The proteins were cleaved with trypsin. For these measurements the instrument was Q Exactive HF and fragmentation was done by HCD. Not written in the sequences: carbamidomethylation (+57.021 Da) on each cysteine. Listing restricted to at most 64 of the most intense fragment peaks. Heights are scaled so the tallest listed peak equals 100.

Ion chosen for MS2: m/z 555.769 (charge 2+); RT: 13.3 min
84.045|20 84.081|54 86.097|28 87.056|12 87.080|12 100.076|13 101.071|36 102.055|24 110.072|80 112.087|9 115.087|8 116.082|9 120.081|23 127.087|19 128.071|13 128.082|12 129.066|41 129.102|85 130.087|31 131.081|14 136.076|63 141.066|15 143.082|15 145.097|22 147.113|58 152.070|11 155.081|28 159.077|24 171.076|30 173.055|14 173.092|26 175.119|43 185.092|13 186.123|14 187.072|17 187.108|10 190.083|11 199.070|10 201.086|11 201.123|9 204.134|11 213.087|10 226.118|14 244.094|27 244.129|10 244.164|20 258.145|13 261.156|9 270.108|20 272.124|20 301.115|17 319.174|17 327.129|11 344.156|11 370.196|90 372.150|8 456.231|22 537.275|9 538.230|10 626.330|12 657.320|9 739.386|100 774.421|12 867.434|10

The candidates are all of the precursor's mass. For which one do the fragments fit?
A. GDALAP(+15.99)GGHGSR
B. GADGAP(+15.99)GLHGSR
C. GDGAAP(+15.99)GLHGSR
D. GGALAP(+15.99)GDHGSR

Answer B: GADGAP(+15.99)GLHGSR.

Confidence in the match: fairly confident, 90%
Annotated peaks:
- 739.386: y7
- 370.196: y7^2
- 110.072: immonium H
- 175.119: y1
- 129.066: b2
- 101.071: a2
- 86.097: immonium L/I
- 244.094: b3
- 456.231: y4
- 319.174: y3
- 301.115: b4
- 626.330: y6
- 344.156: a5
- 867.434: y9
- 112.087: immonium R-17
- 372.150: b5